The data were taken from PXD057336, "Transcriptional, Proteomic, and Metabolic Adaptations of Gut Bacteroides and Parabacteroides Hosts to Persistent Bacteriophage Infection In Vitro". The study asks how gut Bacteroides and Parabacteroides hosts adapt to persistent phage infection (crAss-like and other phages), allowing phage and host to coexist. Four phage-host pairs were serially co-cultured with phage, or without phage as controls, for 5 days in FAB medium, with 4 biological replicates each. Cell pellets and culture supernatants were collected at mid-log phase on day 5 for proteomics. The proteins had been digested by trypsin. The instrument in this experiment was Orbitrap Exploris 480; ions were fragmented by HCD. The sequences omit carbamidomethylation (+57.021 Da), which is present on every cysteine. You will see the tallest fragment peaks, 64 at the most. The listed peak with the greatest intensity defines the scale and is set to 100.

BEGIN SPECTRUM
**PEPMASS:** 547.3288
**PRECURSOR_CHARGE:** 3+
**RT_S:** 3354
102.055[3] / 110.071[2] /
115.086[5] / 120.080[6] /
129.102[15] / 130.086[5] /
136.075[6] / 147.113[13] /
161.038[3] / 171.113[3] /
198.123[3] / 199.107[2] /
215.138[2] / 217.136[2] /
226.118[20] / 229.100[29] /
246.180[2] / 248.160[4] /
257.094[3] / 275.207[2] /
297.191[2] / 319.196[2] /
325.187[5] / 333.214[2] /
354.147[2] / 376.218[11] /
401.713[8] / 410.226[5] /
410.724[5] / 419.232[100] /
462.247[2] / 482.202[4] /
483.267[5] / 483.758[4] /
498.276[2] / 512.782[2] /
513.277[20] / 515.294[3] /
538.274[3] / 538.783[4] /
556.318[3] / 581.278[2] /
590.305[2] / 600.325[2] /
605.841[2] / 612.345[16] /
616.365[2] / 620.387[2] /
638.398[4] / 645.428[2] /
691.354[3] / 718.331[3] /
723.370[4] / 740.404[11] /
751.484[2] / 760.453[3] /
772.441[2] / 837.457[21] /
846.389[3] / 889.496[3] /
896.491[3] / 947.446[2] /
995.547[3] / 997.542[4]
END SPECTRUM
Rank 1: IGRPITLEDVSAIKK
ID confidence: high
PTMs: none
Neutral mass: 1638.965 Da
Peak identities: 102.055 = imm(E); 129.102 = y1-H2O; 130.086 = y1-NH3; 147.113 = y1; 171.113 = b2; 275.207 = y2; 498.276 = b9^2+; 620.387 = b6-H2O; 638.398 = b6; 645.428 = y6; 751.484 = b7; 760.453 = y7; 889.496 = y8; 995.547 = b9